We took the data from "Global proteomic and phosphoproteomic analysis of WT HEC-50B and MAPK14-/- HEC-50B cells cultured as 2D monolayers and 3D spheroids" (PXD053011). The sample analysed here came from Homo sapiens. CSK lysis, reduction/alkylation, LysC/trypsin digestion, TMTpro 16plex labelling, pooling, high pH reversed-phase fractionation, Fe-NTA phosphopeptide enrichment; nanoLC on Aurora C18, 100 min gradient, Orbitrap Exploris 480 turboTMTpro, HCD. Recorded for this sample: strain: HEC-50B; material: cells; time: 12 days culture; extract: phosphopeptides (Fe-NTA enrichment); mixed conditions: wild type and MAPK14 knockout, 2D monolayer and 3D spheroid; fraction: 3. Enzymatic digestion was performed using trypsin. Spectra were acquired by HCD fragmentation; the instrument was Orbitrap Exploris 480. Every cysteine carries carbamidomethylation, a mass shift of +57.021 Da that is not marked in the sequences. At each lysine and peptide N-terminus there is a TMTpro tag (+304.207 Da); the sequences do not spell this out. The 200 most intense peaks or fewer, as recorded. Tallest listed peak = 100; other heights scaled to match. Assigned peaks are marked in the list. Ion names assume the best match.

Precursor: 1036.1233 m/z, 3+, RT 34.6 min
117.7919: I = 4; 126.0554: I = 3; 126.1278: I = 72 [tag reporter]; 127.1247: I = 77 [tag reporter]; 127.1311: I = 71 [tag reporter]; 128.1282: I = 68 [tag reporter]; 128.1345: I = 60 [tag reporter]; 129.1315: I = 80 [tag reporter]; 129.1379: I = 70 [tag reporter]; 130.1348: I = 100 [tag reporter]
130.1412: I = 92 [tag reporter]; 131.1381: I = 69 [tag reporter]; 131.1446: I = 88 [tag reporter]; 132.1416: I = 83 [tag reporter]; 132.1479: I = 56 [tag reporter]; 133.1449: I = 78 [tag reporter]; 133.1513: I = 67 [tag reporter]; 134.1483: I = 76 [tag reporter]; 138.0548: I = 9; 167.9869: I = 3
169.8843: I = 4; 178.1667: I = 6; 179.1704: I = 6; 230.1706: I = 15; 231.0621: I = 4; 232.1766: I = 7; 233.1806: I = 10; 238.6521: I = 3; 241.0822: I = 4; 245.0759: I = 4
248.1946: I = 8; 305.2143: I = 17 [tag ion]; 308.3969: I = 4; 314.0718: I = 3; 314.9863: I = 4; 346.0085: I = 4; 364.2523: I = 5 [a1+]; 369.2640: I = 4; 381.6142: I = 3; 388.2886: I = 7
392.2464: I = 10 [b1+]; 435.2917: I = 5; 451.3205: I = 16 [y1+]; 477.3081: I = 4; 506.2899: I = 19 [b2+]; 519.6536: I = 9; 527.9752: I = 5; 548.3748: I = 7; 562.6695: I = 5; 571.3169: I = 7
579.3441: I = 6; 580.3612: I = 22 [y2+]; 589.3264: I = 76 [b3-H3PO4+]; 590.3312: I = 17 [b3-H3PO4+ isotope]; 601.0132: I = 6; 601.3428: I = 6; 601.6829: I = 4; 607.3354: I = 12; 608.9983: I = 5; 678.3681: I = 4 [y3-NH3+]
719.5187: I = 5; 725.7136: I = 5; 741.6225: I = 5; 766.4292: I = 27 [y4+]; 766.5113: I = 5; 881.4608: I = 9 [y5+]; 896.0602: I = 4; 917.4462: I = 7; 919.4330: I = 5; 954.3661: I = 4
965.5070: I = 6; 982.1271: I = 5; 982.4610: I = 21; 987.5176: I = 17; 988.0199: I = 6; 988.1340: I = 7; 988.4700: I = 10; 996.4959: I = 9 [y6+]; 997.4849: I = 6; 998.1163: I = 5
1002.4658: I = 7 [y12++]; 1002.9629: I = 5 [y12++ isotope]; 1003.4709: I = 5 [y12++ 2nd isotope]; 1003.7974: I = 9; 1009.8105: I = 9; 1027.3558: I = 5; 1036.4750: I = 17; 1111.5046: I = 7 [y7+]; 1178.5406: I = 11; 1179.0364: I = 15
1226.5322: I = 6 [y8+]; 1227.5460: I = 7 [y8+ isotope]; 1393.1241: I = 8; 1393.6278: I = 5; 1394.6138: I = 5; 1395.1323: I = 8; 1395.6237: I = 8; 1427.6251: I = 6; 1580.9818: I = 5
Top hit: SNT[Phospho]PM[Oxidation]GDKDDDDDDDADEK
Estimated confidence: firm
Modifications: phosphorylation on T3 and oxidation on M5
Theoretical neutral mass: 3105.3427 Da
Error: +1.7 ppm
Matched intensity: 77%
Bond coverage: 10 of 18
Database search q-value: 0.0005
From protein: E3 ubiquitin-protein ligase UBR4 (UBR4, Q5T4S7)
Position in protein: 2722-2740
Protein's organism: Homo sapiens
Observed mass: 3105.348 Da